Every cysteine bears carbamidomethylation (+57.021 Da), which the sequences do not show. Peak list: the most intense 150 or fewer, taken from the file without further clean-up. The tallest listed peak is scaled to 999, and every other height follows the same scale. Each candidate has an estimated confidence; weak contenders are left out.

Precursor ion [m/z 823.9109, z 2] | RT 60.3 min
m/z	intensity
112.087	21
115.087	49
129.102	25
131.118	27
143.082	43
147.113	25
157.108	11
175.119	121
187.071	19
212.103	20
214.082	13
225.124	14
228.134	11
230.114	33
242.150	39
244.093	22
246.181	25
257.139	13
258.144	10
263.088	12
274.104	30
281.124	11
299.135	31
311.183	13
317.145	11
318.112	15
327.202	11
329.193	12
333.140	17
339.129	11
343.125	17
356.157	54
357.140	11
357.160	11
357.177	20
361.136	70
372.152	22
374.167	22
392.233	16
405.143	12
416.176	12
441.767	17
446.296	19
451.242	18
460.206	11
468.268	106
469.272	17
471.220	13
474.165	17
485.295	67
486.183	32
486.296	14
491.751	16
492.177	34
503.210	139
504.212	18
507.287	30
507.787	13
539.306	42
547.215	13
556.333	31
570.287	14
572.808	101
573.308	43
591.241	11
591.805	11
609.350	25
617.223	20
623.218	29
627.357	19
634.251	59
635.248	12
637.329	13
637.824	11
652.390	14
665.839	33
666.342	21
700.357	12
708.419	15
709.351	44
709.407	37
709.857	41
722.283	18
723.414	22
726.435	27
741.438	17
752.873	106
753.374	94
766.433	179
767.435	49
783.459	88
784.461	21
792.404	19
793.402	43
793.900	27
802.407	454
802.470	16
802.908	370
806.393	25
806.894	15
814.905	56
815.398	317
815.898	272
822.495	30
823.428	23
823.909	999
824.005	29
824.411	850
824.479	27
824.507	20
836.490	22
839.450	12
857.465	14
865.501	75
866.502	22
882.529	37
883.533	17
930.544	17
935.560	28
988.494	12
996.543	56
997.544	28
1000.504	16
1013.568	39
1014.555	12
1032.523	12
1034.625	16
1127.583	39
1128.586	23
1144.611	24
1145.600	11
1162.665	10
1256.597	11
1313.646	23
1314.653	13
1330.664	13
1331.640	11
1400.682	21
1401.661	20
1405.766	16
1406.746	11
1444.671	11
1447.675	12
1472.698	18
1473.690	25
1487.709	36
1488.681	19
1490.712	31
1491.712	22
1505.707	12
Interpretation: [+43.0058]-VSSGEMMVGGLAPGRR [confident]
Calculated mass: 1645.8028 Da; Mass error: +2.7 ppm; Matched intensity: 70%; Backbone bonds with an ion: 12 of 15; Organism: Homo sapiens; Precursor neutral mass: 1645.807 Da; Stretches of unproven order: G10-L11, P13-R15
Peak labels:
precursor 2+: 823.909
precursor 2+ iso1: 824.411
precursor-NH3 2+: 815.398
precursor-NH3 2+ iso1: 815.898
y8-NH3: 766.433
b5: 503.210
y1: 175.119
y15 2+: 752.873
y4-NH3: 468.268
y11 2+: 572.808
y15 2+ iso1: 753.374
y8: 783.459
y9-NH3: 865.501
int. SSGE: 361.136
y4: 485.295
b6: 634.251
y10-NH3: 996.543
precursor-H2O 2+: 814.905
b4-H2O: 356.157
a1: 115.087
y8-NH3 iso1: 767.435
y14 2+: 709.351
b1: 143.082
y11 2+ iso1: 573.308
y5-NH3: 539.306
y14 2+ iso1: 709.857
y11-NH3: 1127.583
y10: 1013.568
y9: 882.529
y7-NH3: 709.407
y15-NH3: 1487.709
b2: 230.114
y13 2+: 665.839
y5: 556.333
b3-H2O: 299.135
int. SGE: 274.104
y10 2+: 507.287
y10-NH3 iso1: 997.544
y7: 726.435
b15 iso1: 1473.690
y11: 1144.611
y13-NH3: 1313.646
y11-NH3 iso1: 1128.586
y9-NH3 iso1: 866.502
b4: 374.167
Imm-R-NH3: 112.087
y14-NH3: 1400.682
y8 iso1: 784.461
y13 2+ iso1: 666.342
b2-H2O: 212.103
int. GE: 187.071
b5 iso1: 504.212
b15: 1472.698
y4-NH3 iso1: 469.272
y9 2+: 441.767
y9 iso1: 883.533
y8 2+: 392.233
int. GEM: 318.112
y6-NH3: 652.390
y4 iso1: 486.296
int. PGR: 311.183
y13: 1330.664
y13-NH3 iso1: 1314.653
y12 2+: 637.329
y10 2+ iso1: 507.787
y14-H2O 2+: 700.357
int. SGEM: 405.143
int. MM: 263.088
int. GGL: 228.134
int. VGGL: 327.202
b3: 317.145
b4-H2O iso1: 357.160
y1-H2O: 157.108
y12 2+ iso1: 637.824
Likely interfering peptide: LQDQQVVINYSIVK (2+), giving y1 147.113, b2 242.150, y2 246.181, b3 357.177, y4 446.296, y7 836.490, y8 935.560, y9 1034.625, y12 1405.766

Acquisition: Material from Homo sapiens was analysed. Recorded for this sample: clinical group: histologically normal; time: adult; material: spinal cord; extract: basic reversed-phase peptide fractionation; method: basic reversed-phase fractionation, LTQ Orbitrap Elite; fraction: 13. Method used for fragmentation: HCD.